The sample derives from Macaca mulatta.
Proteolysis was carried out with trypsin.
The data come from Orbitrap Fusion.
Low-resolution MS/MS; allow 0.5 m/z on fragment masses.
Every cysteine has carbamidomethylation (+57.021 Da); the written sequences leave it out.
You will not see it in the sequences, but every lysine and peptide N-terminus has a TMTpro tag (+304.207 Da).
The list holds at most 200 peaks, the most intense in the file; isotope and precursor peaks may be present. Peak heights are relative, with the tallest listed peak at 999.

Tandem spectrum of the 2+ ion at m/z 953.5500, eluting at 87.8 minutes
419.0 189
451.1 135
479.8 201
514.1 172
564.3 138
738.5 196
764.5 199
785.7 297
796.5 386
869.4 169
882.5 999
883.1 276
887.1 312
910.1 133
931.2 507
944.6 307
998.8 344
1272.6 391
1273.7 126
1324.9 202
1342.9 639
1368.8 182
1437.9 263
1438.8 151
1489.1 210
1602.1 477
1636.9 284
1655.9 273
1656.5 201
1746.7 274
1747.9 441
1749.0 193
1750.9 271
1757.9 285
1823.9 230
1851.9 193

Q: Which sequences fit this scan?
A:
- NTLYLQMSSLK: 99%

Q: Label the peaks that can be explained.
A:
m/z 419.0: b1
m/z 451.1: y1
m/z 564.3: y2
m/z 738.5: y4
m/z 796.5: b4
m/z 869.4: y5
m/z 944.6: prec-H2O++
m/z 1342.9: b9
m/z 1368.8: y9-H2O
m/z 1437.9: b10-H2O

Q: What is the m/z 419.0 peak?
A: The ion observed at m/z 419.0 is b1. It represents the first residue (N), charge 1+.